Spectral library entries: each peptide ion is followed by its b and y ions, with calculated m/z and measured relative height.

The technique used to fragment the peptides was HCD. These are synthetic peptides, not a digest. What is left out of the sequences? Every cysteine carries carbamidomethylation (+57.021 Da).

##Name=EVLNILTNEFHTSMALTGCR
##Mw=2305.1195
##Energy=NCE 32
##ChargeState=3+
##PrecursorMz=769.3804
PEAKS
* 175.119:40 = y1
* 229.118:74 = b2
* 392.171:18 = y3
* 456.245:18 = b4
* 493.219:27 = y4
* 567.263:21 = y10++
* 569.329:11 = b5
* 606.303:28 = y5
* 677.340:33 = y6
* 762.340:26 = y13++
* 808.380:16 = y7
* 812.864:66 = y14++
* 869.406:100 = y15++
* 895.412:43 = y8
* 925.948:40 = y16++
* 982.969:50 = y17++
* 996.460:57 = y9
* 1039.511:24 = y18++
* 1133.519:45 = y10
* 1280.587:35 = y11
* 1624.721:12 = y14

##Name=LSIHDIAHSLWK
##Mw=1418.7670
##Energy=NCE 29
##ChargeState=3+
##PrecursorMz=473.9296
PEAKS
* 147.113:20 = y1
* 201.123:25 = b2
* 333.192:20 = y2
* 335.687:11 = y5++
* 444.240:13 = b8++
* 446.276:7 = y3
* 485.261:10 = y8++
* 487.756:18 = b9++
* 533.308:26 = y4
* 553.791:100 = y9++
* 566.293:16 = b5
* 610.333:34 = y10++
* 637.338:14 = b11++
* 653.849:72 = y11++
* 670.367:8 = y5
* 741.404:15 = y6
* 750.414:8 = b7
* 854.488:12 = y7
* 887.473:8 = b8
* 969.515:21 = y8
* 974.505:7 = b9
* 1106.574:5 = y9

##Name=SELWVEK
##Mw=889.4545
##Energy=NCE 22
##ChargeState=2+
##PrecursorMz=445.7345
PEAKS
* 147.113:6 = y1
* 217.082:60 = b2
* 276.155:8 = y2
* 330.166:9 = b3
* 337.697:5 = y5++
* 375.224:12 = y3
* 402.219:1 = y6++
* 516.245:3 = b4
* 561.303:32 = y4
* 615.314:2 = b5
* 674.387:100 = y5
* 744.356:1 = b6
* 803.430:6 = y6

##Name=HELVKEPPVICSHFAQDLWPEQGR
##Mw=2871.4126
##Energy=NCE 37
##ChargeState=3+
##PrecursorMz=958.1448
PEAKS
* 175.119:40 = y1
* 240.134:23 = b4++
* 267.109:100 = b2
* 360.199:32 = y3
* 380.193:27 = b3
* 479.261:22 = b4
* 586.294:96 = y5
* 885.458:84 = y7
* 1069.018:31 = y18++
* 1199.580:42 = y10
* 1346.649:49 = y11
* 1483.708:40 = y12

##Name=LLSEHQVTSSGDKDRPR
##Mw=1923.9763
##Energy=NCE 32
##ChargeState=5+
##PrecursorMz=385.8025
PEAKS
* 175.119:17 = y1
* 214.640:28 = y3++
* 224.470:1 = y5+++
* 227.175:7 = b2
* 262.812:2 = y6+++
* 272.172:35 = y2
* 310.830:4 = y8+++
* 336.201:86 = y5++
* 339.841:3 = y9+++
* 373.523:1 = y10+++
* 393.714:9 = y6++
* 422.225:32 = y7++
* 428.273:32 = y3
* 465.741:56 = y8++
* 494.918:26 = y13+++
* 509.257:100 = y9++
* 541.777:4 = b10++
* 543.300:4 = y4
* 559.781:62 = y10++
* 566.943:9 = y15+++
* 609.315:37 = y11++
* 671.395:6 = y5
* 673.345:30 = y12++
* 741.874:5 = y13++
* 827.413:3 = b15++
* 843.443:2 = y7
* 930.475:2 = y8
* 1017.507:2 = y9
* 1118.555:2 = y10

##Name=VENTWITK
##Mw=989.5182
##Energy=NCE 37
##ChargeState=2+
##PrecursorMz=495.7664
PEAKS
* 147.113:34 = y1
* 229.118:77 = b2
* 248.160:100 = y2
* 343.161:2 = b3
* 361.245:75 = y3
* 547.324:47 = y4
* 648.372:31 = y5
* 762.414:81 = y6
* 891.457:60 = y7

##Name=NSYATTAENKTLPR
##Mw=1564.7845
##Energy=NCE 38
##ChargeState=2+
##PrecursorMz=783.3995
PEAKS
* 175.119:14 = y1
* 202.082:63 = b2
* 272.172:58 = y2
* 365.146:82 = b3
* 385.256:23 = y3
* 429.246:1 = y7++
* 436.183:11 = b4
* 464.764:5 = y8++
* 486.303:34 = y4
* 515.288:9 = y9++
* 537.230:2 = b5
* 565.812:12 = y10++
* 601.330:8 = y11++
* 614.398:19 = y5
* 682.862:5 = y12++
* 726.378:1 = y13++
* 728.441:49 = y6
* 857.484:49 = y7
* 928.521:78 = y8
* 1029.569:84 = y9
* 1130.616:100 = y10
* 1201.654:81 = y11
* 1364.717:17 = y12

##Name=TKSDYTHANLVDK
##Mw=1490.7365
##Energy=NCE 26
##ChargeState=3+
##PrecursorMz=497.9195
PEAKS
* 147.113:5 = y1
* 230.150:12 = b2
* 262.140:7 = y2
* 317.182:1 = b3
* 361.208:1 = y3
* 398.719:5 = y7++
* 417.193:4 = b7++
* 432.209:3 = b4
* 449.243:2 = y8++
* 452.712:2 = b8++
* 509.733:3 = b9++
* 530.775:8 = y9++
* 566.275:3 = b10++
* 588.288:3 = y10++
* 615.809:2 = b11++
* 631.804:100 = y11++
* 659.372:8 = y6
* 673.323:8 = b12++
* 695.852:5 = y12++
* 796.431:4 = y7
* 897.479:1 = y8

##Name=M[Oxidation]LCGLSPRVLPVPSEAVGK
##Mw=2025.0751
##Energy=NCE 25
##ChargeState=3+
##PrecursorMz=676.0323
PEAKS
* 147.113:6 = y1
* 204.134:6 = y2
* 261.127:21 = b2
* 344.187:6 = y7++
* 374.240:6 = y4
* 421.157:11 = b3
* 442.248:5 = y9++
* 515.762:6 = b9++
* 572.304:15 = b10++
* 620.831:5 = b11++
* 670.365:42 = b12++
* 674.901:8 = y13++
* 687.367:21 = y7
* 718.417:18 = y14++
* 774.959:6 = y15++
* 803.470:36 = y16++
* 883.485:100 = y17++
* 883.488:100 = y9
* 940.492:5 = b18++